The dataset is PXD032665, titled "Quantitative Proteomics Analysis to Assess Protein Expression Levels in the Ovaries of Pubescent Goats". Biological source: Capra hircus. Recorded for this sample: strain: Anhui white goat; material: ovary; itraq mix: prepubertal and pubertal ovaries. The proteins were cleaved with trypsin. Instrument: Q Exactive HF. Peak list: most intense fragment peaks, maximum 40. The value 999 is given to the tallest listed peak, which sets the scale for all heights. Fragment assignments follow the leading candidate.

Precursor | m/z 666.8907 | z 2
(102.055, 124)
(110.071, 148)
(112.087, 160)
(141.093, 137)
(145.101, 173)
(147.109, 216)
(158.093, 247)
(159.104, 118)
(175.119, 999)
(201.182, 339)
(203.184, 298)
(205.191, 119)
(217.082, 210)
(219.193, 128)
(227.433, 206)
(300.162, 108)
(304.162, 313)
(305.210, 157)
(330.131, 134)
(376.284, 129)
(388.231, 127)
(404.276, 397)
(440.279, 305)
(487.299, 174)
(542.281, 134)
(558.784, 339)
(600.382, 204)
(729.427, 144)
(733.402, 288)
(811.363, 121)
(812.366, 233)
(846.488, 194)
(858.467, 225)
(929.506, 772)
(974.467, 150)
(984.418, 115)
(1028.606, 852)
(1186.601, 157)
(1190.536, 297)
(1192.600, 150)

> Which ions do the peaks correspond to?
175.119 y1 +R, 388.231 y4 +AAA, 487.299 y5 +V, 600.382 y6 +L, 729.427 y7 +E, 858.467 y8 +E, 929.506 y9 +A, 733.402 b4, 846.488 b5 +L, 158.093 y1-NH3, 376.284 a1, 330.131 AEE internal, 102.055 imm. E, 112.087 imm. R-NH3

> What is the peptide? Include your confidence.
[+304.2054]-VAEELVAAAR (secure)

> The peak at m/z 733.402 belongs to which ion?
Peak at m/z 733.402, assigned b4: the first 4 residues (VAEE), charge 1+.

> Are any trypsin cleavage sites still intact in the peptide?
Zero missed sites.